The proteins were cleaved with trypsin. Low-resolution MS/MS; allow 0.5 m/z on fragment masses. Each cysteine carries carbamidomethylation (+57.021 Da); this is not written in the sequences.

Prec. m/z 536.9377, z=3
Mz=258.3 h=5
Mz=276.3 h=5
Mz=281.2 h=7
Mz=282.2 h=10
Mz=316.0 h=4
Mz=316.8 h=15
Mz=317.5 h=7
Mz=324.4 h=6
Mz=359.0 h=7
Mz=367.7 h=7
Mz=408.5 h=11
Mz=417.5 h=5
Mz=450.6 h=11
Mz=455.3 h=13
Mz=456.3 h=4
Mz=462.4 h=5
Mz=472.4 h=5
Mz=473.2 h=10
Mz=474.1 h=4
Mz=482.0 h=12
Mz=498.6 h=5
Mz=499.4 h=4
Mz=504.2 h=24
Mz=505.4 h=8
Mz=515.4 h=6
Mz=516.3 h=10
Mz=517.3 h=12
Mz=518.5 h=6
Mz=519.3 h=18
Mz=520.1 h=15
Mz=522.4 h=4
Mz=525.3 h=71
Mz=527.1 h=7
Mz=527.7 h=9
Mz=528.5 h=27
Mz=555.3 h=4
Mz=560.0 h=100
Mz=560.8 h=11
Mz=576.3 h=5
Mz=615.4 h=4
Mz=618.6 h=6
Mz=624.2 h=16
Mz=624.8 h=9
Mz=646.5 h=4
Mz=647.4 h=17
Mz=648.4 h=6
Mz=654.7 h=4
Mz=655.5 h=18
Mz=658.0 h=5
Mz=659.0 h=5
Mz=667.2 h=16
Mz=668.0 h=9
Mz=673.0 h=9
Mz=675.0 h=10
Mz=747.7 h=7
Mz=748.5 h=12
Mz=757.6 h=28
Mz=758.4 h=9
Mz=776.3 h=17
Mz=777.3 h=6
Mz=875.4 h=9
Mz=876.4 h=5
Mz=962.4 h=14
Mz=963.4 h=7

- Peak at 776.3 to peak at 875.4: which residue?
  The residue matching the gap of 99.1 is valine (V), residue mass 99.1.

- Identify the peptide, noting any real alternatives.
  1. NGKPHISVEANGEEK - 99%

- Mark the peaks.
  576.3 = y(5); 776.3 = y(7); 875.4 = y(8); 655.5 = y(12) 2+; 367.7 = b(7) 2+; 667.2 = b(13) 2+; 282.2 = b(3)-H2O; 516.3 = b(5)-H2O; 482.0 = b(9) 2+ or y(9) 2+; 517.3 = b(10) 2+ or b(5)-NH3; 647.4 = b(6) or y(6); 962.4 = y(9) or b(9); 777.3 = y(7) isotope; 876.4 = y(8) isotope

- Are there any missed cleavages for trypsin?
  There are none.

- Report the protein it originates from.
  Endoplasmic reticulum chaperone BIP (CGI_10015492, K1QIR8), residues 129 to 143.

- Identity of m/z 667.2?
  The peak at m/z 667.2 is the ion b(13) 2+, which here means the first 13 residues (NGKPHISVEANGE), charge 2+.

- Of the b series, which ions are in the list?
  b7 and b13.